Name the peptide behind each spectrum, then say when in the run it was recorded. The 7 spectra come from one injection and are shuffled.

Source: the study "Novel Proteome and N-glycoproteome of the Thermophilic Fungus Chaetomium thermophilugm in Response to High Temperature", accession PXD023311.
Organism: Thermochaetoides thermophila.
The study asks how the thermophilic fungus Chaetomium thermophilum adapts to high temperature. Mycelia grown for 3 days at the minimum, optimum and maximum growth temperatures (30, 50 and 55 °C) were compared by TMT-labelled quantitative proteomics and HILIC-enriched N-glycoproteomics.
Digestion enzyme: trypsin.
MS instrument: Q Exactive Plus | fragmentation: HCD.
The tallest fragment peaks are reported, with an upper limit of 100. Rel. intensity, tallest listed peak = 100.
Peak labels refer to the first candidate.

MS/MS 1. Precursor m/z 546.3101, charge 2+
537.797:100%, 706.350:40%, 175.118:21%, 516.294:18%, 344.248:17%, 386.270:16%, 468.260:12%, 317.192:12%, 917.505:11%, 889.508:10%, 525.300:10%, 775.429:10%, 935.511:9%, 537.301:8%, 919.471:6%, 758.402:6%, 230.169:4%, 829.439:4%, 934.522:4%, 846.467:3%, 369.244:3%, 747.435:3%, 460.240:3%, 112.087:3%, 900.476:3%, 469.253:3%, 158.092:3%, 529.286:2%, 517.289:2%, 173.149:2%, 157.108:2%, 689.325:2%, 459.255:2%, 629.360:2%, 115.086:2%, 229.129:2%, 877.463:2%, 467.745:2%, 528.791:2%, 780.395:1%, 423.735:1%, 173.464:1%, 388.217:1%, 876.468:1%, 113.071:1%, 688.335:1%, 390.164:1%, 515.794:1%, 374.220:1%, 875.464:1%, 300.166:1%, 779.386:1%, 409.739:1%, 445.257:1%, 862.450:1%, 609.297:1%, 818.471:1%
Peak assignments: 175.118: y1 +R; 317.192: y3 +AA; 609.297: y5 +YE; 706.350: y6 +P; 386.270: b1 +[+229.1629]-R; 775.429: b4 +PYE; 388.217: b4++; 846.467: b5 +A; 423.735: b5++; 917.505: b6 +A; 459.255: b6++; 157.108: y1-H2O; 158.092: y1-NH3; 229.129: y2-NH3; 300.166: y3-NH3; 688.335: y6-H2O; 689.325: y6-NH3; 629.360: b3-NH3; 758.402: b4-NH3; 829.439: b5-NH3; 900.476: b6-NH3; 747.435: a4; 818.471: a5; 889.508: a6; 537.301: prec-H2O++; 537.797: prec-NH3++; 390.164: int. PYE; 112.087: R-NH3 immonium; 230.169: tag ion
Best candidate: [+229.1629]-RPYEAAR
Est. probability: 98%
RT (min): 6.4

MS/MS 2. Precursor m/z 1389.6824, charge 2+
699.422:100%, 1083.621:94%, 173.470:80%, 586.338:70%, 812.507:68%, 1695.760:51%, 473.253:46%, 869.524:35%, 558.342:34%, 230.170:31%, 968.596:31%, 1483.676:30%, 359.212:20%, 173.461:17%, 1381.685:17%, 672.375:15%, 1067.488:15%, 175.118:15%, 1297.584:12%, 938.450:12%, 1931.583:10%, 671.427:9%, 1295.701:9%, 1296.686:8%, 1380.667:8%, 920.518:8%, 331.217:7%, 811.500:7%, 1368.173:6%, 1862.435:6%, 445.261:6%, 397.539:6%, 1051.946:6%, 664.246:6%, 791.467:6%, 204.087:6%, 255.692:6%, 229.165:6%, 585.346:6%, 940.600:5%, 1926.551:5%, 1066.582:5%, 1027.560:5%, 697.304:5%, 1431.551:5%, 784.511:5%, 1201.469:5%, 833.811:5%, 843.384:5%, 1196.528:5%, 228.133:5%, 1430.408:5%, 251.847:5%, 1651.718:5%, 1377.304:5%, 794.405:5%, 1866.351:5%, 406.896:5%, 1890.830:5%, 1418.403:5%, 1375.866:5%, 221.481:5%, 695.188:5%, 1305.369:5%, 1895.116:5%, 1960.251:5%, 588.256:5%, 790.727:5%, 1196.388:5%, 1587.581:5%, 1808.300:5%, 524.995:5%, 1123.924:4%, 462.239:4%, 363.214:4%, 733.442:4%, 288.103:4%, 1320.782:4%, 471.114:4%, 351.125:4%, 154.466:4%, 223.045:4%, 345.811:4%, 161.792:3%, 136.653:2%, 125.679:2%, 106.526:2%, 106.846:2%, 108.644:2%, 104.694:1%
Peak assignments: 175.118: y1 +R; 697.304: y5; 938.450: y7 +QL; 1067.488: y8 +E; 1196.528: y9 +E; 1297.584: y10 +T; 1483.676: y12 +SV; 1695.760: y14 +PD; 359.212: b1 +[+229.1629]-E; 473.253: b2 +N; 586.338: b3 +I; 699.422: b4 +L; 812.507: b5 +L; 869.524: b6 +G; 968.596: b7 +V; 1083.621: b8 +D; 1295.701: b10 +PD; 331.217: a1; 445.261: a2; 558.342: a3; 671.427: a4; 784.511: a5; 940.600: a7; 228.133: int. NI; 230.170: tag ion
Best candidate: [+229.1629]-ENILLGVDPDSVTEEQLYQAC[+57.0215]R
Est. probability: 90%
RT (min): 30.6

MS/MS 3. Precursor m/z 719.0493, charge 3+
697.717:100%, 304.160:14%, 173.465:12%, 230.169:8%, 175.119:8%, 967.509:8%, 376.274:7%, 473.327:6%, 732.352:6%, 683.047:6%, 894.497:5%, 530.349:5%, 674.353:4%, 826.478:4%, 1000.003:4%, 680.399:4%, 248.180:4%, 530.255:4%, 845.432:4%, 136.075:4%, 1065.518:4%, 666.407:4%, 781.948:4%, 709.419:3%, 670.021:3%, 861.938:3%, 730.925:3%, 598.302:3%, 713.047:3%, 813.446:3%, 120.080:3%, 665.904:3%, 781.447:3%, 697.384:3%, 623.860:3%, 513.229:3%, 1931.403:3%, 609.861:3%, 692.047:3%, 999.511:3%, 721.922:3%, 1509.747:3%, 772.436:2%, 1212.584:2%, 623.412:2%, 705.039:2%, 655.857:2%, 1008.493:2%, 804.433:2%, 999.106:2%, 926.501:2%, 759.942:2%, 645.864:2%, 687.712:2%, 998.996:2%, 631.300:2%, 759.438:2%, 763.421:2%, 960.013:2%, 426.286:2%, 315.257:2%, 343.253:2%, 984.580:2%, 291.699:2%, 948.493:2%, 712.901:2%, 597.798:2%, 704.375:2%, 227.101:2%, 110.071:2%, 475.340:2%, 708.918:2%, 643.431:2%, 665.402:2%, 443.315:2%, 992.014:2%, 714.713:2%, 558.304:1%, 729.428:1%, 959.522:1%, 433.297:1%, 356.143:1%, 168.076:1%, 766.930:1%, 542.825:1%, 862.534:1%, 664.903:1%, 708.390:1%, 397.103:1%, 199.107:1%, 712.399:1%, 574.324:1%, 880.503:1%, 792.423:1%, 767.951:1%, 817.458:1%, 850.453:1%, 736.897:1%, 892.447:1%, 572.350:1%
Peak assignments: 175.119: y1 +R; 304.160: y2 +E; 530.255: y4 +PE; 631.300: y5 +T; 732.352: y6 +T; 845.432: y7 +I; 1008.493: y8 +Y; 1065.518: y9 +G; 1212.584: y10 +F; 1509.747: y13 +PSL; 343.253: b1 +[+229.1629]-L; 574.324: b8++; 655.857: b9++ +Y; 712.399: b10++ +I; 813.446: b12++ +TT; 926.501: b14++ +PE; 513.229: y4-NH3; 426.286: b2-CH4SO; 804.433: b12-H2O++; 315.257: a1; 697.717: prec-CH4SO+++; 713.047: prec-H2O+++; 356.143: int. PEE; 120.080: F immonium; 136.075: Y immonium; 230.169: tag ion; 712.901: b10++ isotope
Best candidate: [+229.1629]-LM[+15.9949]RPSLFGYITTPEER
Est. probability: 99%
RT (min): 26.4

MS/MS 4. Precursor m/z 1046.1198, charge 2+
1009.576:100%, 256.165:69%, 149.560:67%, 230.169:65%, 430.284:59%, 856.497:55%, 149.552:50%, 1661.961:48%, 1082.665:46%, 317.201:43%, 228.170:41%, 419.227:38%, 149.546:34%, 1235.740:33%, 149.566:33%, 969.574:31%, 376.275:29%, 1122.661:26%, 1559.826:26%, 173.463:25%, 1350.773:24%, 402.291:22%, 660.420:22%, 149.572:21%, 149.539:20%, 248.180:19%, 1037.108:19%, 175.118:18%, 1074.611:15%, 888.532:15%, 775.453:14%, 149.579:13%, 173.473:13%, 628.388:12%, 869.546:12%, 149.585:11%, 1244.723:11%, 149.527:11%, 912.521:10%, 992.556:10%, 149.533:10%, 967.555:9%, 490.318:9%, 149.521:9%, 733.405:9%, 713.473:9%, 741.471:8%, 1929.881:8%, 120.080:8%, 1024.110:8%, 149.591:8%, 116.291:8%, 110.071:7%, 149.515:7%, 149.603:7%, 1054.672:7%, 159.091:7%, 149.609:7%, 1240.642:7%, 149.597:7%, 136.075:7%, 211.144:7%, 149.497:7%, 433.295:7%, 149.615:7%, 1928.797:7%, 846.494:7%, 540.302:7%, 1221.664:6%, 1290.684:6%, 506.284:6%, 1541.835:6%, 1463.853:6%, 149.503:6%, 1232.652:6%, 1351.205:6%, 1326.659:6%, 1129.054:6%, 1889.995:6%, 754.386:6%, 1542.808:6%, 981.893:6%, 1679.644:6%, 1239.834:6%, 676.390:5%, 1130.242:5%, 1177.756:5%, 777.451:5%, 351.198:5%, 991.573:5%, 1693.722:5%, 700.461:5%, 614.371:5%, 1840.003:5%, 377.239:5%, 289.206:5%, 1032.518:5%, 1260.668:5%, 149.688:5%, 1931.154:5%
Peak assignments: 175.118: y1 +R; 912.521: y9; 1009.576: y10 +P; 1122.661: y11 +L; 1235.740: y12 +I; 1350.773: y13 +D; 1463.853: y14 +L; 1661.961: y16 +PT; 317.201: b1 +[+229.1629]-S; 430.284: b2 +L; 628.388: b4 +PT; 741.471: b5 +L; 856.497: b6 +D; 969.574: b7 +I; 1082.665: b8 +L; 991.573: y10-H2O; 992.556: y10-NH3; 289.206: a1; 402.291: a2; 713.473: a5; 1054.672: a8; 1037.108: prec-H2O++; 540.302: int. PTLDI; 230.169: tag ion
Best candidate: [+229.1629]-SLPTLDILPPQLAGATVR
Est. probability: 99%
RT (min): 33.3

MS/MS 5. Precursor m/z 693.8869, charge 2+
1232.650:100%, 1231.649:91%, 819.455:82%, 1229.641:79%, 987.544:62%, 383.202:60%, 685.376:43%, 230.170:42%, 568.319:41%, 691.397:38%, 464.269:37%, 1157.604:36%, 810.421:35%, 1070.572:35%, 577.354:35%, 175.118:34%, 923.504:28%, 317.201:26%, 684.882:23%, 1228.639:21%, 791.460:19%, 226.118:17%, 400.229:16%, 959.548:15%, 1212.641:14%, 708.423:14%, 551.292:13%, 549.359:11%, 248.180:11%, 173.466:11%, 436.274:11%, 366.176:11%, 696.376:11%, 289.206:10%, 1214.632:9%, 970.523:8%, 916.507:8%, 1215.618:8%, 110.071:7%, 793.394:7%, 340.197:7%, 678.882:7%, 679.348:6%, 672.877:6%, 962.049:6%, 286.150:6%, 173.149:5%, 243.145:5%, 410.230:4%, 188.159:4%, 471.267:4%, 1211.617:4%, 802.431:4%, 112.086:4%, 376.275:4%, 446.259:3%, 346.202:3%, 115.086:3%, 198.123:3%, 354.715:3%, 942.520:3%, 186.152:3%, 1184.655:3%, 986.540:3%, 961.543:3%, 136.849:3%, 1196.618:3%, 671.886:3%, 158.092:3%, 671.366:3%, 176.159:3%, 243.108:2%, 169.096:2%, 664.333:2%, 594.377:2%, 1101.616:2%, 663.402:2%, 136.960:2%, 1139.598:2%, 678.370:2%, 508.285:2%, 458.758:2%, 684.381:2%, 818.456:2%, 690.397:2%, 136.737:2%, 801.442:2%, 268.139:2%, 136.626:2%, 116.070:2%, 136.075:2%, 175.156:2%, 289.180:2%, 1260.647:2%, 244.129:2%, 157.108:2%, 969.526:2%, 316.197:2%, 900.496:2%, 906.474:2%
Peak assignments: 175.118: y1 +R; 400.229: y3 +PQ; 471.267: y4 +A; 568.319: y5 +P; 696.376: y6 +Q; 810.421: y7 +N; 923.504: y8 +I; 1070.572: y9 +F; 317.201: b1 +[+229.1629]-S; 464.269: b2 +F; 577.354: b3 +I; 691.397: b4 +N; 819.455: b5 +Q; 916.507: b6 +P; 987.544: b7 +A; 157.108: y1-H2O; 158.092: y1-NH3; 286.150: y2-NH3; 383.202: y3-NH3; 551.292: y5-NH3; 679.348: y6-NH3; 793.394: y7-NH3; 906.474: y8-NH3; 446.259: b2-H2O; 801.442: b5-H2O; 802.431: b5-NH3; 969.526: b7-H2O; 970.523: b7-NH3; 289.206: a1; 436.274: a2; 549.359: a3; 663.402: a4; 791.460: a5; 959.548: a7; 684.882: prec-H2O++; 685.376: prec-NH3++; 169.096: int. PA; 198.123: int. QP-CO; 226.118: int. QP; 243.108: int. NQ; 112.086: R-NH3 immonium; 230.170: tag ion
Best candidate: [+229.1629]-SFINQPAPQR
Est. probability: 99%
RT (min): 15.1

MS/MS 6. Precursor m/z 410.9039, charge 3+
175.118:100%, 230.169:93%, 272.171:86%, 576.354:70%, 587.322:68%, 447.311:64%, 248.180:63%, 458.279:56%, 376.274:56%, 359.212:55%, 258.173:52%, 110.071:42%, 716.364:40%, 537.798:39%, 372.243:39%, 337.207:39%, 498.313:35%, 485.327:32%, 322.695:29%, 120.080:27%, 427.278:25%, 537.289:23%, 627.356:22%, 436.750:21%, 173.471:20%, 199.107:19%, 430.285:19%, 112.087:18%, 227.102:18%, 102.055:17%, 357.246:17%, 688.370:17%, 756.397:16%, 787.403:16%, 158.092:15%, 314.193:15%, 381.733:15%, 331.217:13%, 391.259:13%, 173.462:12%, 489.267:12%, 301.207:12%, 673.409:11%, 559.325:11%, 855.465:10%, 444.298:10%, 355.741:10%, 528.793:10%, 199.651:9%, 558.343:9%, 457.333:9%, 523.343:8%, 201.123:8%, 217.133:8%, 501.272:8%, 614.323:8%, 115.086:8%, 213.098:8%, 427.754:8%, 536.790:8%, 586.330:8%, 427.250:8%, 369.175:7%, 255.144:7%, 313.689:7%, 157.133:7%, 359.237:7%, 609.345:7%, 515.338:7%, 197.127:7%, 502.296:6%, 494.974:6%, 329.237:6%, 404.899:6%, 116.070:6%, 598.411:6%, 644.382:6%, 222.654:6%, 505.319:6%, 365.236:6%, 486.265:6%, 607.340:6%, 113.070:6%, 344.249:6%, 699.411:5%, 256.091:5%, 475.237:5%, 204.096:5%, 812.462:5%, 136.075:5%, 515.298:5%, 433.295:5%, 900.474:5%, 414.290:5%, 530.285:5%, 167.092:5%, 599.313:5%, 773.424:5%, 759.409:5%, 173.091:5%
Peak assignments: 175.118: y1 +R; 331.217: y2 +R; 444.298: y3 +L; 222.654: y3++; 515.338: y4 +A; 258.173: y4++; 644.382: y5 +E; 322.695: y5++; 773.424: y6 +E; 436.750: y7++ +V; 359.212: b1 +[+229.1629]-E; 458.279: b2 +V; 587.322: b3 +E; 716.364: b4 +E; 787.403: b5 +A; 528.793: b7++ +LR; 158.092: y1-NH3; 314.193: y2-NH3; 427.278: y3-NH3; 498.313: y4-NH3; 627.356: y5-NH3; 313.689: y5-H2O++; 756.397: y6-NH3; 855.465: y7-NH3; 430.285: a2; 559.325: a3; 688.370: a4; 759.409: a5; 404.899: prec-H2O+++; 102.055: E immonium; 112.087: R-NH3 immonium; 230.169: tag ion
Best candidate: [+229.1629]-EVEEALRR
Est. probability: 99%
RT (min): 11.7

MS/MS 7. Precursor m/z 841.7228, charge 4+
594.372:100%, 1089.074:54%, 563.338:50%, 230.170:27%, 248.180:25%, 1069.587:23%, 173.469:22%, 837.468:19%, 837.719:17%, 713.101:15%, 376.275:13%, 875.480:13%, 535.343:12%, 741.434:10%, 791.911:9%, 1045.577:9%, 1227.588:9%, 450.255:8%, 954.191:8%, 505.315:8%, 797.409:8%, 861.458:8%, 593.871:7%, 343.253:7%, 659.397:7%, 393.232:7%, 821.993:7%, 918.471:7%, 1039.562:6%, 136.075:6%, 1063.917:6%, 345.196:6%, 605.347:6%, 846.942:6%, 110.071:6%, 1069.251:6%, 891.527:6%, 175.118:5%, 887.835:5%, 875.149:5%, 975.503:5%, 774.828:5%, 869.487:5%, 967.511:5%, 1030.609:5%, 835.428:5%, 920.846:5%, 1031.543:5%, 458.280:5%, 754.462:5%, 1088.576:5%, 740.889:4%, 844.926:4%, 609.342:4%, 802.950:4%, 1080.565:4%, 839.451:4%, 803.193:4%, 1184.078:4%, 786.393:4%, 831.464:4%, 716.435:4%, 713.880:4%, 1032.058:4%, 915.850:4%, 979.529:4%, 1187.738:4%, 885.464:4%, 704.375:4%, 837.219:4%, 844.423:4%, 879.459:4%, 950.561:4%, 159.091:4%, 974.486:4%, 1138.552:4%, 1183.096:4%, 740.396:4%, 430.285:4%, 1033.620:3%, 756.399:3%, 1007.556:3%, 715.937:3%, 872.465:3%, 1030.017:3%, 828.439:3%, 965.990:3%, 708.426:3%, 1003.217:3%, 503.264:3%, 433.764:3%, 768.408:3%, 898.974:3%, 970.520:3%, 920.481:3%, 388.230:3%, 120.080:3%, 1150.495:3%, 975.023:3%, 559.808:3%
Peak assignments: 376.275: y1 +K[+229.1629]; 505.315: y2 +E; 1187.738: y6; 594.372: y6++; 708.426: y8++ +ID; 821.993: y10++ +NI; 713.101: y12+++ +K[+229.1629]H; 345.196: b1 +[+229.1629]-D; 458.280: b2 +L; 605.347: b3 +F; 768.408: b4 +Y; 839.451: b5 +A; 1227.588: b8 +C[+57.0215]LD; 861.458: b10++ +K[+229.1629]H; 918.471: b11++ +N; 975.023: b12++ +I; 1089.074: b14++ +ID; 1080.565: b14-NH3++; 430.285: a2; 837.219: prec-H2O++++; 837.468: prec-NH3++++; 110.071: H immonium; 120.080: F immonium; 136.075: Y immonium; 230.170: tag ion; 837.719: prec-NH3++++ isotope
Best candidate: [+229.1629]-DLFYAC[+57.0215]LDK[+229.1629]HNIIDPIK[+229.1629]DEK[+229.1629]
Est. probability: 99%
RT (min): 26.5